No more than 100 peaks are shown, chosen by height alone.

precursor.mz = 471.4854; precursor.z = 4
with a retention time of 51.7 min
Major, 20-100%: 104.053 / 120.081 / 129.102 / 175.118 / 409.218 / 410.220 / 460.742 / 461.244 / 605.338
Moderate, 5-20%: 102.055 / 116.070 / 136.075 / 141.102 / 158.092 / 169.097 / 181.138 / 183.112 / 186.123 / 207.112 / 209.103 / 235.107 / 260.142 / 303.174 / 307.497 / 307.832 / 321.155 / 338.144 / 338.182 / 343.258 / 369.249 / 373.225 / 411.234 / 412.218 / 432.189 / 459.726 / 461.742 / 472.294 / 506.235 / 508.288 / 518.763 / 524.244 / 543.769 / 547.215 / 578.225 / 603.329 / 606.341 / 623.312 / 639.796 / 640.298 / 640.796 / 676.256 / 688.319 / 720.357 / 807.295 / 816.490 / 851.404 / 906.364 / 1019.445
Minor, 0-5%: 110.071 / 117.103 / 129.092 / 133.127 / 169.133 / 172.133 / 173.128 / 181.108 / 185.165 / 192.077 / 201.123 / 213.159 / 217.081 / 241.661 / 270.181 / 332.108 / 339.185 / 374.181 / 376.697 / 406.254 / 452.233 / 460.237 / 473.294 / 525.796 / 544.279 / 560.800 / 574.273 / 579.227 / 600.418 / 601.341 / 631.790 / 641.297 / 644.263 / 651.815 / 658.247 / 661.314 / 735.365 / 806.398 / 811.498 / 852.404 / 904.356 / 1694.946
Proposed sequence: MKLVMEDGKMDPVAYR, 99%
Modified residues: none; Molecular formula: C81H135N21O24S3; Theoretical neutral mass: 1881.9151 Da; Error: -1.4 ppm; Intensity explained: 42%; Neutral mass: 1881.912 Da
Fragment ions: 175.118 = y1, 338.182 = y2, 409.218 = y3, 508.288 = y4, 605.338 = y5, 303.174 = y5²⁺, 720.357 = y6, 851.404 = y7, 518.763 = y9²⁺, 260.142 = b2, 373.225 = b3, 603.329 = b5, 639.796 = b11²⁺, 688.319 = b12²⁺, 158.092 = y1-NH3, 321.155 = y2-NH3, 631.790 = y11-H2O²⁺, 432.189 = internal DGKM, 472.294 = internal KLVM, 102.055 = Imm-E, 104.053 = Imm-M, 136.075 = Imm-Y, 339.185 = y2+i, 410.220 = y3+i, 473.294 = internal KLVM+i, 606.341 = y5+i, 640.298 = b11²⁺+i, 640.796 = b11²⁺+2i, 641.297 = b11²⁺+3i, 852.404 = y7+i

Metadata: Taxon: Homo sapiens. The sample: extract: whole proteome; method: triplex SILAC (light/medium/heavy), basic reversed-phase fractionation, Q Exactive; silac mix: light lenalidomide 1 uM, medium lenalidomide 10 uM, heavy DMSO; fraction: 06. Proteolytic enzyme: trypsin. The data were collected using HCD fragmentation.